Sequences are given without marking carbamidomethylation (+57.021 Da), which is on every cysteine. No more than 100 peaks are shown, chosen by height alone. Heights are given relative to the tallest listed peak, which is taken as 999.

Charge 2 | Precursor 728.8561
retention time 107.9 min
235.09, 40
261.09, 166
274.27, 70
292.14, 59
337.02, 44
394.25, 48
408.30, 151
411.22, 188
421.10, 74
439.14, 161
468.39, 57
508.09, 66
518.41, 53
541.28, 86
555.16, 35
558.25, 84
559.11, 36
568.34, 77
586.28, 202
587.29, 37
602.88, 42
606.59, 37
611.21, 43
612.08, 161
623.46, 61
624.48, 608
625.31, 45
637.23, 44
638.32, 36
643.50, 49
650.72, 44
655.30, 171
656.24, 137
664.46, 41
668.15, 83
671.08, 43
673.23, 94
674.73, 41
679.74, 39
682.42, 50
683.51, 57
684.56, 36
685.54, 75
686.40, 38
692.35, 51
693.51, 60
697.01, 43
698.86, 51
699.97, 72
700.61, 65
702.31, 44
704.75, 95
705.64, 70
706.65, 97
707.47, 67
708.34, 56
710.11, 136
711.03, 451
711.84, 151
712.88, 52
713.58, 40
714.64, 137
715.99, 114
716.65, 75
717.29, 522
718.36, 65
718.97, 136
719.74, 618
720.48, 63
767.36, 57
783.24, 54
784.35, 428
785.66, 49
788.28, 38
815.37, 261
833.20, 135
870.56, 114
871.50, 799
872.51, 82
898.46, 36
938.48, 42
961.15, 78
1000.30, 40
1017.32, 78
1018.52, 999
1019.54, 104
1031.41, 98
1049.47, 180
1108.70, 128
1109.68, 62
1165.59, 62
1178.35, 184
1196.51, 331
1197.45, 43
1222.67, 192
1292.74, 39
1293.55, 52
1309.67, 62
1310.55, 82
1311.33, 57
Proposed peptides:
1. FSGFFSCPLFNK(+6.02) | 99%
Formula: C64[13C]6H95N15O17S
Calculated mass: 1455.6952 Da
Mass error: +1.7 ppm
From protein: A-factor-processing enzyme (STE23, Q06010)
Order not fixed by the main ion series: P8-K12
Peak identities: 235.09 is b2, 274.27 is b3-H2O, 292.14 is b3, 411.22 is a4, 421.10 is b4-H2O, 439.14 is b4, 558.25 is a5, 568.34 is b5-H2O, 586.28 is b5, 587.29 is b5 13C, 612.08 is y10^2+, 624.48 is y5, 625.31 is y5 13C, 655.30 is b6-H2O or y11^2+, 673.23 is b6, 719.74 is precursor-H2O^2+, 767.36 is y6-NH3, 784.35 is y6, 815.37 is b7-H2O, 833.20 is b7, 871.50 is y7, 872.51 is y7 13C, 1018.52 is y8, 1019.54 is y8 13C, 1165.59 is y9, 1222.67 is y10, 1309.67 is y11

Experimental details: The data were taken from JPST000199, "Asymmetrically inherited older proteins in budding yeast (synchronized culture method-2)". Sample species: Saccharomyces cerevisiae. Proteins were proteolysed with trypsin. The measurements were made on LTQ Orbitrap. MS2 resolution: low (0.5 m/z tolerance).